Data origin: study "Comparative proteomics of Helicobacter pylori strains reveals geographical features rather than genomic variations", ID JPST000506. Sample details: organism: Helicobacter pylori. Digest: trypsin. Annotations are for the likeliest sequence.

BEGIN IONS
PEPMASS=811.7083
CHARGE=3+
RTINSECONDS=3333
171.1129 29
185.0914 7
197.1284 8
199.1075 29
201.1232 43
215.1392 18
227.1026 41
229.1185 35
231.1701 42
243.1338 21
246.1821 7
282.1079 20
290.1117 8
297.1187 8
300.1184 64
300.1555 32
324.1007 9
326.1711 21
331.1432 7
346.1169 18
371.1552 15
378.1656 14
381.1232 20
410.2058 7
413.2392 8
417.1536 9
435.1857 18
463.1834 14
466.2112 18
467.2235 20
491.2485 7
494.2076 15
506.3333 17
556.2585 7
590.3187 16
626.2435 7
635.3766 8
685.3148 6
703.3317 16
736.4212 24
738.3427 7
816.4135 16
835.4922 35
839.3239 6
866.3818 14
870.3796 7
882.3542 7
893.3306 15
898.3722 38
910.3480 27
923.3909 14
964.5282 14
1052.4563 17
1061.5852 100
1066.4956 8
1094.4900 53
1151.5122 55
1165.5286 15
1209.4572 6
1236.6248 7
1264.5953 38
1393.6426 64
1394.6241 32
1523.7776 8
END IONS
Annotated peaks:
246.1821  y2 +VK
506.3333  y4 +FL
635.3766  y5 +E
736.4212  y6 +T
835.4922  y7 +V
964.5282  y8 +E
1061.5852  y9 +P
1523.7776  y13
324.1007  b2 +YC[+57.0215]
381.1232  b3 +G
494.2076  b4 +I
839.3239  b7 +C[+57.0215]GQ
910.3480  b8 +A
1209.4572  b11 +PSD
893.3306  b8-NH3
466.2112  a4
882.3542  a8
282.1079  PSD-H2O internal
300.1184  PSD internal
326.1711  PEV internal
331.1432  C[+57.0215]GI internal
346.1169  C[+57.0215]GQ internal
371.1552  APSD internal
378.1656  TEF internal
417.1536  C[+57.0215]GQA internal
463.1834  PSDY internal
491.2485  TEFL internal
556.2585  PEVTE internal
703.3317  PEVTEF internal
Putative peptide: YC[+57.0215]GIC[+57.0215]GQAPSDYPEVTEFLVK (near certain, 99%)
Mods: carbamidomethylation on C2 and carbamidomethylation on C5
Monoisotopic mass: 2432.1028 Da
Precursor mass error: +0.1 ppm
Intensity explained: 41%
Backbone bonds with an ion: 13 of 20
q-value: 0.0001
Protein match: Phosphoenolpyruvate synthase (ppsA, P56070)
Location: 757-777
Species: Helicobacter pylori
Neutral mass: 2432.103 Da